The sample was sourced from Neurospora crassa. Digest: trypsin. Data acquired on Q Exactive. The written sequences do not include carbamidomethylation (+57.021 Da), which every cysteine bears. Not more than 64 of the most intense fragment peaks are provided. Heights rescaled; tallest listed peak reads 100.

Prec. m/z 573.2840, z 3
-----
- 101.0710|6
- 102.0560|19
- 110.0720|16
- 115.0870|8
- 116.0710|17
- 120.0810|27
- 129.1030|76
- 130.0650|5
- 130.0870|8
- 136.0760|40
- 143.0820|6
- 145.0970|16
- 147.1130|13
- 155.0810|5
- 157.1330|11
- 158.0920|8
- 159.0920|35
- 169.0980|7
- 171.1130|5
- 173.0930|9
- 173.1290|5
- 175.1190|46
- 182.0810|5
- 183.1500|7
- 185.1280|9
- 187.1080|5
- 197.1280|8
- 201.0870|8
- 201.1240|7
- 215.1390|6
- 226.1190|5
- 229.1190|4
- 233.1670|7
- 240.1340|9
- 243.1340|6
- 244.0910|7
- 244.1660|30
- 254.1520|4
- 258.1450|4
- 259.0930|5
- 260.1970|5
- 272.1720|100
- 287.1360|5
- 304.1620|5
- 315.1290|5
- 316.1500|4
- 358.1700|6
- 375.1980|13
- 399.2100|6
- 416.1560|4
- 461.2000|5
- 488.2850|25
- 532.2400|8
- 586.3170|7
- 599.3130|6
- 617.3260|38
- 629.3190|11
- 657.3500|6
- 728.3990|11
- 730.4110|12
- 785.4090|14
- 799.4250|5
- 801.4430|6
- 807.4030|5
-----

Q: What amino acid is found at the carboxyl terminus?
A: It is arginine (R).

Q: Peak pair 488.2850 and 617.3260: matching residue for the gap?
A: The match is glutamate (E): gap 129.0410, residue mass 129.0426.

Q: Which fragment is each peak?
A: 175.12 y1 +R, 304.16 y2 +E, 375.20 y3 +A, 488.29 y4 +L, 617.33 y5 +E, 730.41 y6 +I, 801.44 y7 +A, 258.15 b2 +EK, 158.09 y1-NH3, 287.14 y2-NH3, 358.17 y3-NH3, 599.31 y5-H2O, 240.13 b2-H2O, 102.06 a1, 101.07 imm Q

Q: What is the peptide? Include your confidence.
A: EKMQAAEEAIELAER
Confidence: 0.99
Alternative assignments: none

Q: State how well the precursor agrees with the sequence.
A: Theory gives m/z 573.2857; the error is then -3.0 ppm.